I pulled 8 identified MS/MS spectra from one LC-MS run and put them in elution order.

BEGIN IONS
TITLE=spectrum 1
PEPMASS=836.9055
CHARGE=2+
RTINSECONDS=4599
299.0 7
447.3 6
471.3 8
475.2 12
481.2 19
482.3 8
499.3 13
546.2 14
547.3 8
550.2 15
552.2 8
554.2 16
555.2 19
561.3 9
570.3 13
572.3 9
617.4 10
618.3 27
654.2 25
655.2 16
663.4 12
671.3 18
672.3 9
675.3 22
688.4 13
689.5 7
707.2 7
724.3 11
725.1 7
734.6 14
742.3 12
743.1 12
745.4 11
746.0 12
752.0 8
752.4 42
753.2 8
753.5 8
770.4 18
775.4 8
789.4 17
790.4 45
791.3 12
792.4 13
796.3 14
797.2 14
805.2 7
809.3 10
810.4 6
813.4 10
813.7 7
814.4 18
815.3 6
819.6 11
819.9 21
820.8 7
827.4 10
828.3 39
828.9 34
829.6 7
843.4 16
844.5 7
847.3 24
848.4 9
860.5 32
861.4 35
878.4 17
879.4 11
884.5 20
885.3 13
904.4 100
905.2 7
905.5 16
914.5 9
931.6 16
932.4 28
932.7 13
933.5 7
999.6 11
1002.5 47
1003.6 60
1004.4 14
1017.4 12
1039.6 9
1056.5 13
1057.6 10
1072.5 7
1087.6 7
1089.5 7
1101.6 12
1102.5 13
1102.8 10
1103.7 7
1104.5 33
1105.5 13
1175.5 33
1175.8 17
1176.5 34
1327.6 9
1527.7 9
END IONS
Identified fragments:
y11: 1002.5
precursor-H2O^2: 828.3
precursor-NH3^2: 828.9
y9: 860.5
b7-NH3: 654.2
b10: 884.5
b6-NH3: 555.2
b7: 671.3
y8: 789.4
b6-H2O: 554.2
y10: 931.6
y9-NH3: 843.4
b9-NH3: 796.3
y5: 546.2
b12: 1056.5
b10 iso1: 885.3
y7: 688.4
y4: 475.2
b8: 742.3
y12: 1101.6
b8-H2O: 724.3
b12 iso1: 1057.6
b9: 813.4
y6: 617.4
b7 iso1: 672.3
b6: 572.3
y10-NH3: 914.5
y9-NH3 iso1: 844.5
y7 iso1: 689.5
b8-H2O iso1: 725.1
Peptide matches:
1) EAADNAVAAATAAAQEAK - 99%
Cleavages seen: 9 of 17 | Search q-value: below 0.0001 | Protein's organism: Prymnesium parvum

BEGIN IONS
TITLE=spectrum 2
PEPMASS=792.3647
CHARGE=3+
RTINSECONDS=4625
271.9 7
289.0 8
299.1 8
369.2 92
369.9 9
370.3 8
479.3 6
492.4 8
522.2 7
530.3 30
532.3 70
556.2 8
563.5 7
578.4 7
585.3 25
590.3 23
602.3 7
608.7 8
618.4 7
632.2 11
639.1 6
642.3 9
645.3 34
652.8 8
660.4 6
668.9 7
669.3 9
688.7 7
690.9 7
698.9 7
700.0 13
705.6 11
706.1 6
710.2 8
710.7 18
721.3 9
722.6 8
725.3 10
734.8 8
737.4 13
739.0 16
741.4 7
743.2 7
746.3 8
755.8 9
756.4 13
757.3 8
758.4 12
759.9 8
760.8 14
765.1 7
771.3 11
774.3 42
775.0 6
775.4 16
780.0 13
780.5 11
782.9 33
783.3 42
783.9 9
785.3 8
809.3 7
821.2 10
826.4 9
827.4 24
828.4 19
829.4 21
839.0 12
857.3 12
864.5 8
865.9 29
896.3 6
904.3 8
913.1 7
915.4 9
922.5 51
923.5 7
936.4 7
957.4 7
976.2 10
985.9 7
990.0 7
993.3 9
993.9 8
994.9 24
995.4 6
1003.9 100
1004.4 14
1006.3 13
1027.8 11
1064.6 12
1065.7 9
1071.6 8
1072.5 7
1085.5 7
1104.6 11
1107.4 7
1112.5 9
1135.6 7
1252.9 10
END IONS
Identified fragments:
b19^2: 1003.9
y3: 369.2
y4: 532.3
b18^2: 922.5
y5: 645.3
b17^2: 865.9
b19-H2O^2: 994.9
y7: 829.4
y6: 758.4
b8: 915.4
y6-NH3: 741.4
b16^2: 809.3
Peptide matches:
1) SVADHQNYGDESGADALLYPPR - 90%
Cleavages seen: 6 of 21 | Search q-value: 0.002 | Protein's organism: Prymnesium parvum

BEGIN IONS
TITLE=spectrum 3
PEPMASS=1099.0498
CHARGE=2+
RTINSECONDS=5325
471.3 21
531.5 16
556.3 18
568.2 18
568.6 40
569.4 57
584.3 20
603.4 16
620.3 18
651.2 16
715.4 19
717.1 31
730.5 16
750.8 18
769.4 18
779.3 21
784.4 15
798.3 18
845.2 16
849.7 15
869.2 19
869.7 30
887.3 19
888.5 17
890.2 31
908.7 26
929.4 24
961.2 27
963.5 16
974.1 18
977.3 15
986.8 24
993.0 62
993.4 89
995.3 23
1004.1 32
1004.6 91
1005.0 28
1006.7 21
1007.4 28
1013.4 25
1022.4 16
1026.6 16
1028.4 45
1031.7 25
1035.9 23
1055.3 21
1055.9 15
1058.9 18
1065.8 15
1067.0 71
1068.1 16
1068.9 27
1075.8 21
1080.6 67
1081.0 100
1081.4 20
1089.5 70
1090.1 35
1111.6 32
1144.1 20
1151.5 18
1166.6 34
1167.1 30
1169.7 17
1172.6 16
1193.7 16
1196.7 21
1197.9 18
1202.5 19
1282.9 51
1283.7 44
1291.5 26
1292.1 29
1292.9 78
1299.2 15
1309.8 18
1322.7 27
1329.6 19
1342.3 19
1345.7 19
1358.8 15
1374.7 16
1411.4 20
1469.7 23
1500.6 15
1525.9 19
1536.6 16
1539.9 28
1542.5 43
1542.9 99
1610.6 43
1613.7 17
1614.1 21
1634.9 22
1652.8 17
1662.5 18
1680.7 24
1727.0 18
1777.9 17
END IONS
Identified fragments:
y14: 1542.9
y19^2: 1028.4
precursor-H2O^2: 1090.1
b11-H2O: 1007.4
y8: 929.4
b5: 471.3
b6: 584.3
y6: 715.4
a6: 556.3
y16: 1727.0
y15: 1613.7
b18-H2O: 1777.9
y10: 1172.6
y4: 531.5
y18^2: 963.5
y12: 1358.8
Peptide matches:
1) AAEQALAPSGENELTLAELNR - 99%
Cleavages seen: 10 of 20 | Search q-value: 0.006 | Protein's organism: Prymnesium parvum

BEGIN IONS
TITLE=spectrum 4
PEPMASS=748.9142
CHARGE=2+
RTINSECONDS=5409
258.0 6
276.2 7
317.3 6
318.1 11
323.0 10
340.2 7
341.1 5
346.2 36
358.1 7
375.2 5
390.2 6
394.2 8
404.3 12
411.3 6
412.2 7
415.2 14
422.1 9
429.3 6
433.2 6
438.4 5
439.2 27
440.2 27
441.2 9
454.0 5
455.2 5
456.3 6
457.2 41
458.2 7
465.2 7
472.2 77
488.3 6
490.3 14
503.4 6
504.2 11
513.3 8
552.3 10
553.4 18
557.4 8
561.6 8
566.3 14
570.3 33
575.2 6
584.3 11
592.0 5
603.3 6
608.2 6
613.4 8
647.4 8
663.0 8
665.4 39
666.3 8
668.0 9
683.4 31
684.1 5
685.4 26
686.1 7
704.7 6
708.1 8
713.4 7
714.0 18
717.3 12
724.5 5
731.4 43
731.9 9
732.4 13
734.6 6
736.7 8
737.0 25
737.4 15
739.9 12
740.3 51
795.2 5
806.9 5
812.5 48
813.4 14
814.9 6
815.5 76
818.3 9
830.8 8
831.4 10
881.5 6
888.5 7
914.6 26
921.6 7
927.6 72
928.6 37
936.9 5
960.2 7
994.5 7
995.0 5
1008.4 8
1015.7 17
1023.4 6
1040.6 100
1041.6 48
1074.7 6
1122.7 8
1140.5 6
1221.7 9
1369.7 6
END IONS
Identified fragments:
y9: 1040.6
y8: 927.6
precursor-H2O^2: 740.3
y9 iso1: 1041.6
y7: 812.5
b5: 457.2
y8 iso1: 928.6
b6: 570.3
b5-H2O: 439.2
b7: 685.4
b6-NH3: 553.4
y7 iso1: 813.4
b6-H2O: 552.3
b12: 1221.7
b11 or y10-NH3: 1122.7
b5 iso1: 458.2
b4-H2O: 340.2
b4: 358.1
y2: 276.2
y4: 488.3
a5: 429.3
b9: 881.5
y3: 375.2
Peptide matches:
1) SVGNVIDPVQLVEK - 99%
Cleavages seen: 8 of 13 | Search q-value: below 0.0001 | Protein's organism: Prymnesium parvum

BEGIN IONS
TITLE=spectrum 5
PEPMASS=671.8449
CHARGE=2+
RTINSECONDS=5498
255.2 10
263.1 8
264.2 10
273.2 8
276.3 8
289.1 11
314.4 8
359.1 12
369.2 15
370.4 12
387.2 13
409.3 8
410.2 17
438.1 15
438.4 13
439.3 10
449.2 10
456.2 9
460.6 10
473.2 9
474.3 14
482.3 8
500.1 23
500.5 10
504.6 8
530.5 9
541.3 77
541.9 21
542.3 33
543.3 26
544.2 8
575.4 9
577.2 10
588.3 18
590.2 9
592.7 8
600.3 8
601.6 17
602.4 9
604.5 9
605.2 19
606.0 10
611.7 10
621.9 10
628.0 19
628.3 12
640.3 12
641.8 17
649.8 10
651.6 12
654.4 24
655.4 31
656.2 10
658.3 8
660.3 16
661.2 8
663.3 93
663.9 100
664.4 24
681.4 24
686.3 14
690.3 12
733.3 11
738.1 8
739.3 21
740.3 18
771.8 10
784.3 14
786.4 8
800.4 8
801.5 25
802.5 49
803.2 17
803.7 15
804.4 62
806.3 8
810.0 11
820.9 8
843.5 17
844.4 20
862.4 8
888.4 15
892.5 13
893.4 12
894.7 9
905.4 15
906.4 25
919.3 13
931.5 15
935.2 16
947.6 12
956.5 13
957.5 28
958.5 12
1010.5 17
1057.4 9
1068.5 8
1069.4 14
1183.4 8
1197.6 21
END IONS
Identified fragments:
b5: 500.1
y6: 843.5
y3: 438.1
b4-H2O: 369.2
b8: 905.4
y8: 1069.4
b4: 387.2
y7: 956.5
a4: 359.1
b9: 1068.5
b5-H2O: 482.3
Peptide matches:
1) ASDILYELYQK - 90%
Cleavages seen: 5 of 10 | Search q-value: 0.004 | Protein's organism: Prymnesium parvum

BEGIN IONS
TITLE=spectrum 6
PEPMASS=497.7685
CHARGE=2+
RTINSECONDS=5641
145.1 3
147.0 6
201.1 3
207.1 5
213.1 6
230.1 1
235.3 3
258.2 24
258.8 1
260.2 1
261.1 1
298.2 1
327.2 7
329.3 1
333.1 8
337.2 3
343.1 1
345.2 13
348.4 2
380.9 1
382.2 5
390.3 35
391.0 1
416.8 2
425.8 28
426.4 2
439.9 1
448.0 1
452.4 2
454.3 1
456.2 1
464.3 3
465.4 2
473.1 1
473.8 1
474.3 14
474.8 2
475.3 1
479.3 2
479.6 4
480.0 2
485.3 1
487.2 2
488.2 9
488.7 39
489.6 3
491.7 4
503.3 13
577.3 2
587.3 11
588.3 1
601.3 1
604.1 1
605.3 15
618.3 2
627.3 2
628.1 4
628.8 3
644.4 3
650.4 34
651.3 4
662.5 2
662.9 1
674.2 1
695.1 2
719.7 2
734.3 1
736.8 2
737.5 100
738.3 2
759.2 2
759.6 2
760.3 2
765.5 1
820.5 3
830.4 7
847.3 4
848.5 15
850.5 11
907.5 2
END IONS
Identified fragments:
y6: 737.5
precursor-H2O^2: 488.7
y3: 390.3
y5: 650.4
y7^2: 425.8
b3: 258.2
b6: 605.3
b8: 848.5
b5-H2O: 474.3
b4: 345.2
y4: 503.3
y7: 850.5
b6-H2O: 587.3
y2: 333.1
b4-H2O: 327.2
b8-H2O: 830.4
y1: 147.0
y5 iso1: 651.3
b7-H2O: 644.4
a5: 464.3
a8: 820.5
b2: 145.1
b7: 662.5
y6 iso1: 738.3
b6-H2O iso1: 588.3
Peptide matches:
1) SGLSFIGWK - 99%
Cleavages seen: 7 of 8 | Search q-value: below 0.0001 | Protein's organism: Prymnesium parvum

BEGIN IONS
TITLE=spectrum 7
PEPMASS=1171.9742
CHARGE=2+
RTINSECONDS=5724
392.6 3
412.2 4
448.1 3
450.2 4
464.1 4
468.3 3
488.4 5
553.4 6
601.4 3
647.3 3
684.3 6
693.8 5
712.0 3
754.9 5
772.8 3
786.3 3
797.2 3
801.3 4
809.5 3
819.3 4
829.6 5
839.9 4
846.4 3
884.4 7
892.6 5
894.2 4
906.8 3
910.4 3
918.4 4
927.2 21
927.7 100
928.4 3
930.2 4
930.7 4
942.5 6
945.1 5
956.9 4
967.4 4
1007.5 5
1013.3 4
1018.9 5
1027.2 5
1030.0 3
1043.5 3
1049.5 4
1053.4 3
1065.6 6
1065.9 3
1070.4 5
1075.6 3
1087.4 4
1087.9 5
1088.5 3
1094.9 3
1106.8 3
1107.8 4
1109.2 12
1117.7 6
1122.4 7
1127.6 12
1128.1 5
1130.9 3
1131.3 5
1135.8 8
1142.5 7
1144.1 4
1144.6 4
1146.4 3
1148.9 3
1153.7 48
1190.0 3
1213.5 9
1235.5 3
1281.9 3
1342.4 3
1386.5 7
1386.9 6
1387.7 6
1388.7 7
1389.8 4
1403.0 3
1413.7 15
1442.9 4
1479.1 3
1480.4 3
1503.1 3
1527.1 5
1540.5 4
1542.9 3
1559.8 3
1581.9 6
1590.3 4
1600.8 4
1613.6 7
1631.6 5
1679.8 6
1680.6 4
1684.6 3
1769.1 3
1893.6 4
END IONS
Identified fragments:
y18-H2O^2 or y18-NH3^2: 927.2
y13: 1413.7
y11: 1213.5
y10: 1142.5
y8: 942.5
b18: 1631.6
b10: 801.3
y4: 450.2
b20: 1893.6
b11: 930.2
y16: 1684.6
Peptide matches:
1) GGEGDGGEAAEAEAEADDFDFGVK - 90%
Cleavages seen: 8 of 23 | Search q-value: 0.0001 | Protein's organism: Prymnesium parvum

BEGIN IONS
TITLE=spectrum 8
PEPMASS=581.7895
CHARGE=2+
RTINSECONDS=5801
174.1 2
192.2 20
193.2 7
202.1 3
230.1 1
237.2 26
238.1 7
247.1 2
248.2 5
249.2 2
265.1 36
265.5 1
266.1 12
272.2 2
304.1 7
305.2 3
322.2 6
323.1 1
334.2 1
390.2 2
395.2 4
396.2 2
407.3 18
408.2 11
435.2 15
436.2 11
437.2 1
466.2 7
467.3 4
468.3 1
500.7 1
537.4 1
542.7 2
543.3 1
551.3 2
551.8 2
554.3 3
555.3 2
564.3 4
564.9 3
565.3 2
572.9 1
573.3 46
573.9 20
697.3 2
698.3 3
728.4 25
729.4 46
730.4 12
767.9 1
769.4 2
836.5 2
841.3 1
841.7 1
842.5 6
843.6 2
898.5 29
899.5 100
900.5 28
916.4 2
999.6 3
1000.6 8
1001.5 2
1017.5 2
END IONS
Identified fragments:
b2: 265.1
y8: 898.5
a2: 237.2
y6: 728.4
a4: 407.3
b4: 435.2
b3-H2O: 304.1
y4: 466.2
b3: 322.2
y2: 248.2
y3: 395.2
a5: 554.3
y9: 999.6
b2-H2O: 247.1
b6: 697.3
y3 iso1: 396.2
Peptide matches:
1) YTGLFDAFTK - 99%
Cleavages seen: 7 of 9 | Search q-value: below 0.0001 | Protein's organism: Prymnesium parvum

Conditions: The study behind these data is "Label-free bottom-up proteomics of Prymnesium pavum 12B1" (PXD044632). The analysed material came from Prymnesium parvum. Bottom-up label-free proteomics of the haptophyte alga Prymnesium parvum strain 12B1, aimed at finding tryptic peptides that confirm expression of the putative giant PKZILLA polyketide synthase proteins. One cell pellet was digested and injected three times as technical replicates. Sample conditions: strain: 12B1; material: lyophilized cell pellet; extract: tryptic peptides (urea/SDS lysate). Enzyme: trypsin. Instrument and fragmentation method: Orbitrap Fusion, CID. MS2 resolution: low (0.5 m/z tolerance).